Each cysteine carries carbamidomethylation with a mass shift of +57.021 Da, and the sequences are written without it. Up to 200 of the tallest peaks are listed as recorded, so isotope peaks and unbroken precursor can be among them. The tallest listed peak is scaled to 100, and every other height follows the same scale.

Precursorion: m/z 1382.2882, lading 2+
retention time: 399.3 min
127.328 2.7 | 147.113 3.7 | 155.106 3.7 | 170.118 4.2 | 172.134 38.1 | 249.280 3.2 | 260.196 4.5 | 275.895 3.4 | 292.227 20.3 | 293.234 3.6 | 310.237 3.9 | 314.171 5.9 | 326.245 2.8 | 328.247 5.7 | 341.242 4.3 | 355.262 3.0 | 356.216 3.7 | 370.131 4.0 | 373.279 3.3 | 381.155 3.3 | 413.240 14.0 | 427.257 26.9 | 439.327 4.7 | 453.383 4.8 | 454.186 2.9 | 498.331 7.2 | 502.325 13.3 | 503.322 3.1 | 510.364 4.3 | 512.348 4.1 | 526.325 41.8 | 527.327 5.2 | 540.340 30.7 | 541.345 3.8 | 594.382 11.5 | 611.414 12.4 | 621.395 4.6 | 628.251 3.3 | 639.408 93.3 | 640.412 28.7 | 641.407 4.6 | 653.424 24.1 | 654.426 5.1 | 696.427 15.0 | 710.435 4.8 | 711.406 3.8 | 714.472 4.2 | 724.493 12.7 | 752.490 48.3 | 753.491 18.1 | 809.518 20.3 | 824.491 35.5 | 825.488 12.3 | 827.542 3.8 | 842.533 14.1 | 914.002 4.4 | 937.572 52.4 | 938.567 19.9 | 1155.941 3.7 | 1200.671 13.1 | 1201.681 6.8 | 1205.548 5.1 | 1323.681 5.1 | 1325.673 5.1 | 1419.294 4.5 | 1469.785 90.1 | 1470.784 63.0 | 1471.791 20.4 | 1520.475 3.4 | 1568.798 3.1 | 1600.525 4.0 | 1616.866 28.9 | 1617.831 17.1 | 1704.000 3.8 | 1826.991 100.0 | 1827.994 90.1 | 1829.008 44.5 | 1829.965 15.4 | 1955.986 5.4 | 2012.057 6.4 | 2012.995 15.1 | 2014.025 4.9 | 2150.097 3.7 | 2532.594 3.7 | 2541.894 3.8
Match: VLAELLLGQPIFPGDSGVDQLVEIIK
ID confidence: very strong
Mods: none | Calculated monoisotopic mass: 2762.5470 Da | Precursor error: +5.4 ppm | Intensity explained: 69% | Bonds covered: 15 of 25 | Order not shown by the fragments: V1-E4, P10-I11, P13-D15, S16-D19, L21-V22
Ions assigned: y(1) at 147.113 | y(2) at 260.196 | int LAE at 314.171 | int ELL at 356.216 | y(3) at 373.279 | b(4) at 413.240 | int LAEL at 427.257 | a(5) at 498.331 | y(4) at 502.325 | b(5) at 526.325 | b(5) M+1 at 527.327 | a(6) at 611.414 | b(6)-H2O at 621.395 | b(6) at 639.408 | b(6) M+1 at 640.412 | y(6) at 714.472 | a(7) at 724.493 | b(7) at 752.490 | b(7) M+1 at 753.491 | b(8) at 809.518 | y(7) at 842.533 | y(17)^2 at 914.002 | b(9) at 937.572 | y(11) at 1200.671 | y(11) M+1 at 1201.681 | y(14) at 1469.785 | y(14) M+1 at 1470.784 | y(14) M+2 at 1471.791 | y(15) at 1616.866 | y(17) at 1826.991 | y(17) M+1 at 1827.994 | y(17) M+2 at 1829.008 | y(19) at 2012.057

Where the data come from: Sample from Homo sapiens. Sample details: extract: multidrug inhibitor bead kinase enrichment; method: 2 m monolithic silica-C18 column, Q Exactive. Method used for fragmentation: HCD.